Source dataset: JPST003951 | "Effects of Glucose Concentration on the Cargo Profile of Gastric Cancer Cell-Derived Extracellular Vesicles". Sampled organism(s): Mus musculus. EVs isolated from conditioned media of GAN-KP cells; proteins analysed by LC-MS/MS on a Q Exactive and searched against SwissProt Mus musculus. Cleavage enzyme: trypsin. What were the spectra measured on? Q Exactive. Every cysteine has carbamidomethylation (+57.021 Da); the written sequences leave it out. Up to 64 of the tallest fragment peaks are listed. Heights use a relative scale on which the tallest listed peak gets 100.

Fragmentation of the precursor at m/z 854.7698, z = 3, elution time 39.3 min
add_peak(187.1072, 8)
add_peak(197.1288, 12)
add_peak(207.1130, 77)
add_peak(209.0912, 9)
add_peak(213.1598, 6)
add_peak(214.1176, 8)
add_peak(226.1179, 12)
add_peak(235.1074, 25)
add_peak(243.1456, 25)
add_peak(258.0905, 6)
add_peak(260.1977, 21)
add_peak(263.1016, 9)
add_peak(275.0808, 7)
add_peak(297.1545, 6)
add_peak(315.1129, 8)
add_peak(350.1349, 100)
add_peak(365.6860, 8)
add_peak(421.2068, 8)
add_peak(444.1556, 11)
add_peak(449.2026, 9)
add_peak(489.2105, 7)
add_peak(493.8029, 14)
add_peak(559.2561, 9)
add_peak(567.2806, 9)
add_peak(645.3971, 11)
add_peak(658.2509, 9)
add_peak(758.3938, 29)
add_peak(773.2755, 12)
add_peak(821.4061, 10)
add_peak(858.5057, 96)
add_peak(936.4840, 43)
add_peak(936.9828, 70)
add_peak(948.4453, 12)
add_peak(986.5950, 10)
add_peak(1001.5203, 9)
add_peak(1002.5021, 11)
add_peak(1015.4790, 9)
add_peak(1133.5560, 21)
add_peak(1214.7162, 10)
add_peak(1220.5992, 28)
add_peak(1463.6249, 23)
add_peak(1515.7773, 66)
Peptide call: SFDVNKPGCEVDDLKGGVAGGSILK [90%]
PTMs: only the fixed ones
Chemical formula: C110H180N30O38S
Calculated mass: 2561.2796 Da
Share of listed intensity explained: 66%
Bond coverage: 10 of 24
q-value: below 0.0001
Precursor neutral mass: 2561.288 Da
Order taken from the database: S1-F2, N5-K6, P7-D12, G16-V18, A19-I23, L24-K25
Annotated peaks: 260.1977 (y2); 645.3971 (y7); 858.5057 (y10); 986.5950 (y11); 493.8029 (y11^2+); 1214.7162 (y13); 936.4840 (y19^2+); 235.1074 (b2); 350.1349 (b3); 449.2026 (b4); 1463.6249 (b13); 207.1130 (a2); 421.2068 (a4); 214.1176 (int. VN); 243.1456 (int. NK); 263.1016 (int. FD); 315.1129 (int. PGC); 444.1556 (int. PGCE); 658.2509 (int. PGCEVD); 936.9828 (y19^2+ isotope)